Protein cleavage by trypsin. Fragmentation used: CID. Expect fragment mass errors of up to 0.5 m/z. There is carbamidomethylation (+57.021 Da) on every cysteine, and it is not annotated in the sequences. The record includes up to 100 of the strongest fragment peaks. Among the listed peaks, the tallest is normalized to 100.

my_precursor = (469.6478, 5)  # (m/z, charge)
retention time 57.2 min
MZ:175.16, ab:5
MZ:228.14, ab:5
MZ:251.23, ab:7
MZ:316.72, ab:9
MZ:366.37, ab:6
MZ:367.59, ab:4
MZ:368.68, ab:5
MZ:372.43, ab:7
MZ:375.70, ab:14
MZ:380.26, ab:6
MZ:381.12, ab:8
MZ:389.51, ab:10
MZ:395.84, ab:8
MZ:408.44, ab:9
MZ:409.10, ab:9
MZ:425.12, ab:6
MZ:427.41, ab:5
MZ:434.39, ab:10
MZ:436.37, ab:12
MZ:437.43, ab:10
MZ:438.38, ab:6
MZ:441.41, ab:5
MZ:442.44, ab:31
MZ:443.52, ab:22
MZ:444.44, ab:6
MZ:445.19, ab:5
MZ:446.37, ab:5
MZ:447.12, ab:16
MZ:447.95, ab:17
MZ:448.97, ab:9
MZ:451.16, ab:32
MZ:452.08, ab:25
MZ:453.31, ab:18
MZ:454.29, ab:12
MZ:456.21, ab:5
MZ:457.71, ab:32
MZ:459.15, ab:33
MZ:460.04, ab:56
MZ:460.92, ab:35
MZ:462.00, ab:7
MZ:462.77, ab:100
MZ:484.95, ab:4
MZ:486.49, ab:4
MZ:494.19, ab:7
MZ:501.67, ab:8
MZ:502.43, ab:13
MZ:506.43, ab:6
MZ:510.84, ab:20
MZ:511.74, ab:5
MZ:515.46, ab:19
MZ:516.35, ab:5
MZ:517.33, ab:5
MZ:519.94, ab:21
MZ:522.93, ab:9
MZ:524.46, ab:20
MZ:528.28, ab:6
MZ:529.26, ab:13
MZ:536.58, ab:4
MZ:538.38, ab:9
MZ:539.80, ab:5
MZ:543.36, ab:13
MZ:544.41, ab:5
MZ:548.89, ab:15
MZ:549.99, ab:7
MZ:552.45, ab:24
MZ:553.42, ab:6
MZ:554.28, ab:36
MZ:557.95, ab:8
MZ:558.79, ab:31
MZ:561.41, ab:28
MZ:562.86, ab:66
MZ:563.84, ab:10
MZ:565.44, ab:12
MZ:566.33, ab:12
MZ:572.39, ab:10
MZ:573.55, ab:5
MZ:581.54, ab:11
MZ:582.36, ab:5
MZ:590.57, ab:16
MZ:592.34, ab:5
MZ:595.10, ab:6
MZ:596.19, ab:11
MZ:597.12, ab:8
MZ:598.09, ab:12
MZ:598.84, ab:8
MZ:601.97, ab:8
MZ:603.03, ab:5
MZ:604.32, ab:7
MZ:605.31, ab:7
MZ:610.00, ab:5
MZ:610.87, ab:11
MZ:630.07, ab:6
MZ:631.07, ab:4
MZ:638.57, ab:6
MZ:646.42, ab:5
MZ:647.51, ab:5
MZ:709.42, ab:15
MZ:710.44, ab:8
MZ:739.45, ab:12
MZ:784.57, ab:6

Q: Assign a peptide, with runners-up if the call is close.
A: LHEHDELLHVTTAAPHTGPIR
Confidence in the match: near certain, 99%

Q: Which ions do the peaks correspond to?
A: y1 at 175.16; b2 at 251.23; b5++ at 316.72; b3 at 380.26; y4 or b11+++ at 442.44; y10++ at 510.84; b4 at 517.33; y5 at 543.36; y5 isotope at 544.41; y11++ at 561.41; b9++ at 562.86; y12++ at 610.87

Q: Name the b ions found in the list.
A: b2, b3, b4, b5 and b9.

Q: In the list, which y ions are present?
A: y1, y5, y10, y11 and y12.